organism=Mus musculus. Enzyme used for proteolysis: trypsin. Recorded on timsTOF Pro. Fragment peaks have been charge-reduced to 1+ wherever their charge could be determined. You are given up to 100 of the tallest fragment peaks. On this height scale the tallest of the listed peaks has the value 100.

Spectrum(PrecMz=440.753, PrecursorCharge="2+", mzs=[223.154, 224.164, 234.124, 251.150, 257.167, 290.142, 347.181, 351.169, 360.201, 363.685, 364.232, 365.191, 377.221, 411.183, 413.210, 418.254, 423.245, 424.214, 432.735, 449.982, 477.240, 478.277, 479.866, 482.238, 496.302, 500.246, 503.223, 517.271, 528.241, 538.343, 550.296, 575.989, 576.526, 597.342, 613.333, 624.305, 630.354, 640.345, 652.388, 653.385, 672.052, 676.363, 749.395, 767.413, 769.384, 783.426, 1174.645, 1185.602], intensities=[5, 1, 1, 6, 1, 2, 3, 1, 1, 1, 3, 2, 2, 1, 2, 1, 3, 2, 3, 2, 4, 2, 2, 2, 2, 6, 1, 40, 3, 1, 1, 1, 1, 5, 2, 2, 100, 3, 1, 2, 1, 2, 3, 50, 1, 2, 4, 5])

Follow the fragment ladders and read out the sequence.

A precursor at m/z 440.753 with charge 2+ means a neutral mass of 879.491 Da.

Take water plus a proton (19.018) as the start and read the y series from the C-terminus:
y2 290.142: +271.124 = a gap that could be D + R
y4 517.271: +227.129 = a gap that could be A + R, or L/I + N, or Q + V
y5 630.354: +113.083 = L/I
y6 767.413: +137.059 = H
Step from the last y ion to MH+: 113.09 = L/I

Reading from the N-terminal end, the b series starts at a proton (1.007):
b2 251.150: +250.143 = a gap that could be H + L/I
b3 364.232: +113.082 = L/I
b4 478.277: +114.045 = N
MH+ less water exceeds the last b ion by 384.21, corresponding to a gap of unknown composition

Given the precursor mass, the b ion at 478.277 and the y ion at 290.142 break bonds that are 113.09 apart: L/I

Putting the steps together: LHLNL[271.124]. This is not a full sequence. L is written for L/I.

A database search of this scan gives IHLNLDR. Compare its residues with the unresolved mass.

The gap of 271.124 is DR, calculated 271.128.
Its calculated mass is 879.493 Da, and the precursor gives 879.491.

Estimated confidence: 0.98
Peaks accounted for: [(290.14, "y2+"), (517.27, "y4+"), (630.35, "y5+"), (767.41, "y6+"), (251.15, "b2+"), (364.23, "b3+"), (478.28, "b4+"), (500.25, "y4-NH3+"), (613.33, "y5-NH3+"), (749.40, "y6-H2O+"), (223.15, "a2+"), (365.19, "int HLN")]